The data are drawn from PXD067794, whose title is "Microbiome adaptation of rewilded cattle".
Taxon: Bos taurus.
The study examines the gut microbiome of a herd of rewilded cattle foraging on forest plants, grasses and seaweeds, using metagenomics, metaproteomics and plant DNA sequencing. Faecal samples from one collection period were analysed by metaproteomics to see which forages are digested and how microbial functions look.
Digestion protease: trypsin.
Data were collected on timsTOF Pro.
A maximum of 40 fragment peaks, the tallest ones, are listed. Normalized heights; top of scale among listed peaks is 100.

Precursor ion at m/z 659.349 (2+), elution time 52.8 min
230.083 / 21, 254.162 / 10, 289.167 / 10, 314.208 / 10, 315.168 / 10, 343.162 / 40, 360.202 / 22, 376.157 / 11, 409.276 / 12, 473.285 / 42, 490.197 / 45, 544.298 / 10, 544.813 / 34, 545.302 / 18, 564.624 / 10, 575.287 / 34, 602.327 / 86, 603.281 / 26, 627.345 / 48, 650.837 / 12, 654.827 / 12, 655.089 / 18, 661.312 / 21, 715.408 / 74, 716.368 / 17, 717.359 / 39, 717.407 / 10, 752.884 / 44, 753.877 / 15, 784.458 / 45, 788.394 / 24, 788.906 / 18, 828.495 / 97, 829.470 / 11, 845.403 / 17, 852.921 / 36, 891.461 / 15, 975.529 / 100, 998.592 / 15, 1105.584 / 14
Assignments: y2 at 289.167; y3 at 360.202; y4 at 473.285; y5 at 602.327; y6 at 715.408; y7 at 828.495; y8 at 975.529; y9++ at 544.813; b3 at 343.162; b4 at 490.197; b5 at 603.281; b6 at 716.368; b7 at 845.403; a3 at 315.168; a5 at 575.287; precursor-CH4SO++ at 627.345; precursor-NH3++ at 650.837; int DIM(ox) at 376.157
Candidate peptides:
- NDIM(ox)LLQ(deam)LANR (0.99)
Intensity explained: 63%
Cleavages seen: 8 of 10
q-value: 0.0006
Precursor neutral mass: 1316.683 Da
Order not fixed by the main ion series: N1-D2, N10-R11